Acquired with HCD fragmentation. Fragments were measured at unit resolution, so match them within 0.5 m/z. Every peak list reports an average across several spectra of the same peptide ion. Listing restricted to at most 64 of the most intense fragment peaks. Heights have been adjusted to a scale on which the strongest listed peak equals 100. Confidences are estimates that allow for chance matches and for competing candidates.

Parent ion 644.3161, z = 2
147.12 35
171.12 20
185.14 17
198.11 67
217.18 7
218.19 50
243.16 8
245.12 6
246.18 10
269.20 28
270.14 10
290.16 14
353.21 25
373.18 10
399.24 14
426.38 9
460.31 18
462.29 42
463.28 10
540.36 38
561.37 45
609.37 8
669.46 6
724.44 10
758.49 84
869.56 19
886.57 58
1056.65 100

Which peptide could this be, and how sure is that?
AC[Carbamidomethyl]GLEPVVEDAK (99%)

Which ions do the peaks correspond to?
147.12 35 y1
171.12 20 ?
185.14 17 ?
198.11 67 ?
217.18 7 ?
218.19 50 y2
243.16 8 ?
245.12 6 ?
246.18 10 ?
269.20 28 ?
270.14 10 ?
290.16 14 ?
353.21 25 ?
373.18 10 ?
399.24 14 ?
426.38 9 ?
460.31 18 ?
462.29 42 y4
463.28 10 y4 iso1
540.36 38 ?
561.37 45 y5
609.37 8 ?
669.46 6 ?
724.44 10 ?
758.49 84 ?
869.56 19 y8-NH3
886.57 58 y8
1056.65 100 y10

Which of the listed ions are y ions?
y1, y2, y4, y5, y8 and y10.